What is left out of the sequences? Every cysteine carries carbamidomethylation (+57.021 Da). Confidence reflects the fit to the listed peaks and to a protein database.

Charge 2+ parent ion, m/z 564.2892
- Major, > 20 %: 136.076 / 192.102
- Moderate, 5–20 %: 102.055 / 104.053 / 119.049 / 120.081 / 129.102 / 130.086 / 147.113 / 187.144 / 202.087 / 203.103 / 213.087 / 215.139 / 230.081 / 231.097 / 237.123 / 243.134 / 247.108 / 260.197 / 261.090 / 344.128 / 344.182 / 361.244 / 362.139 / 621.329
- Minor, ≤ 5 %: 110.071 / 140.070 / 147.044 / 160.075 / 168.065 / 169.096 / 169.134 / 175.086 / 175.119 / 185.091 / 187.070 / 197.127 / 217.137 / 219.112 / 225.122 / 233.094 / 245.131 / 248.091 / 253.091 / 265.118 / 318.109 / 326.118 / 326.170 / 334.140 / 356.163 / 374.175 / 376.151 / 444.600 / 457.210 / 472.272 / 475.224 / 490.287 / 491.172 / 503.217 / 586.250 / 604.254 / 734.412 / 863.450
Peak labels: 147.113 is y1 +K; 260.197 is y2 +I; 361.244 is y3 +T; 490.287 is y4 +E; 621.329 is y5 +M; 734.412 is y6 +I; 863.450 is y7 +E; 265.118 is b2 +YT; 129.102 is y1-H2O; 130.086 is y1-NH3; 472.272 is y4-H2O; 247.108 is b2-H2O; 376.151 is b3-H2O; 237.123 is a2; 187.144 is int. TI-CO; 197.127 is int. TI-H2O; 203.103 is int. TE-CO; 213.087 is int. TE-H2O; 215.139 is int. TI; 217.137 is int. IM-CO; 225.122 is int. EI-H2O; 231.097 is int. TE; 233.094 is int. ME-CO; 243.134 is int. EI; 245.131 is int. IM; 261.090 is int. ME; 326.170 is int. TEI-H2O; 344.128 is int. MET-H2O; 344.182 is int. TEI; 356.163 is int. EIM-H2O; 362.139 is int. MET; 374.175 is int. EIM; 475.224 is int. TEIM; 503.217 is int. EIME; 102.055 is immonium E; 104.053 is immonium M; 136.076 is immonium Y
Candidates, best first:
  YTEIMETIK: 99%
Modifications: none | Formula: C50H82N10O17S | Backbone bonds with an ion: 7 of 8 | Protein match: Glyceraldehyde-3-phosphate dehydrogenase (CSKR_101937, A0A8T1MGG4) | Neutral mass: 1126.564 Da

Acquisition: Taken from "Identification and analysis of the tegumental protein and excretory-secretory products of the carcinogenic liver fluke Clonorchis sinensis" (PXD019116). The study's record names Rattus norvegicus and Clonorchis sinensis. Conditions of this sample: time: adult stage. Protein cleavage by trypsin. For these measurements the instrument was LTQ Orbitrap Elite.